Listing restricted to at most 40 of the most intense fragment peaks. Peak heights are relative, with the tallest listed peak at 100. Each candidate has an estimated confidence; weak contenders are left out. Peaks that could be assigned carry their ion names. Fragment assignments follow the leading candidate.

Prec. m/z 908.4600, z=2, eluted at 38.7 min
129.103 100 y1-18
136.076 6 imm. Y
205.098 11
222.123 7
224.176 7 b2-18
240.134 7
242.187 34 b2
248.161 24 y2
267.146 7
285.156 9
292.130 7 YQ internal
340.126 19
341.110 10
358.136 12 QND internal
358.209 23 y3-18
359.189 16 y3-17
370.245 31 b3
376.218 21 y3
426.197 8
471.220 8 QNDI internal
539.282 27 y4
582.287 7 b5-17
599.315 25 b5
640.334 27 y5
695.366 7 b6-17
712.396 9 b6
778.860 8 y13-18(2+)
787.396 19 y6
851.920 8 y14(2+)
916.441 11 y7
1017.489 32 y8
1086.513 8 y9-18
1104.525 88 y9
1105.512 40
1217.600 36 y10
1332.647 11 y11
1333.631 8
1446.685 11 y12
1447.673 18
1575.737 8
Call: LKQNDISTEFTYQTK 99%
Modified residues: none | Calculated monoisotopic mass: 1814.9050 Da | Precursor error: +0.2 ppm | Organism: Homo sapiens | Measured neutral mass: 1814.905 Da | Residues the ladder does not order: T14-K15

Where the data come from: In terms of species, the sample is from Homo sapiens. The experiment used HCD for fragmentation.